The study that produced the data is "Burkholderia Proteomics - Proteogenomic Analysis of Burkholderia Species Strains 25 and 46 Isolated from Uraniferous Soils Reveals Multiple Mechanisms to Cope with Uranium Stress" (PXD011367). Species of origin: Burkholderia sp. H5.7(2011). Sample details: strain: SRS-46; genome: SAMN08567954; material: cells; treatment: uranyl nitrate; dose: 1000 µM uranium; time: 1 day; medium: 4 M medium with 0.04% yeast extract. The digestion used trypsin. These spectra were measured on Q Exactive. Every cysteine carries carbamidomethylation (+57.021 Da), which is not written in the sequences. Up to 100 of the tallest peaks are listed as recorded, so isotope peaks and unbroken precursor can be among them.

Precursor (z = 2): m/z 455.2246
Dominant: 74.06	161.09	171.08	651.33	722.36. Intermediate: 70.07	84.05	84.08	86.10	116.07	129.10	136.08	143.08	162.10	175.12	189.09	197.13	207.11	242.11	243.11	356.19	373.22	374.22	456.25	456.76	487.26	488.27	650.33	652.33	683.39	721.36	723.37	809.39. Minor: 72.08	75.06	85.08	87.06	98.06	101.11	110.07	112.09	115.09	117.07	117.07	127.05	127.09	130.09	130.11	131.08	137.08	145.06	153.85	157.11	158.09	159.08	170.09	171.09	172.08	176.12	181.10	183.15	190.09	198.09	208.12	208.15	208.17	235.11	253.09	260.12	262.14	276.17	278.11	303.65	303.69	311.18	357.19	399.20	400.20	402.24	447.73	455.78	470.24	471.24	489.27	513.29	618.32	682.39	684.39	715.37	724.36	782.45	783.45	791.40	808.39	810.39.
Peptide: TSAYNPTR, firm, 99%
Formula: C38H60N12O14; Calculated mass: 908.4352 Da; Mass error: -0.6 ppm; Intensity explained: 45%; Backbone bonds with an ion: 7 of 7
Annotation: 175.12 is y1 +R; 276.17 is y2 +T; 373.22 is y3 +P; 487.26 is y4 +N; 650.33 is y5 +Y; 721.36 is y6 +A; 808.39 is y7 +S; 189.09 is b2 +TS; 260.12 is b3 +A; 157.11 is y1-H2O; 158.09 is y1-NH3; 356.19 is y3-NH3; 470.24 is y4-NH3; 171.08 is b2-H2O; 242.11 is b3-H2O; 74.06 is a1; 161.09 is a2; 131.08 is internal-SA-CO; 159.08 is internal-SA; 207.11 is internal-AY-CO; 235.11 is internal-AY; 278.11 is internal-YN; 70.07 is imm(P); 87.06 is imm(N); 112.09 is imm(R-NH3); 136.08 is imm(Y); 75.06 is a1 M+1; 137.08 is imm(Y) M+1; 162.10 is a2 M+1; 172.08 is b2-H2O M+1; 176.12 is y1 M+1; 190.09 is b2 M+1; 208.12 is internal-AY-CO M+1; 243.11 is b3-H2O M+1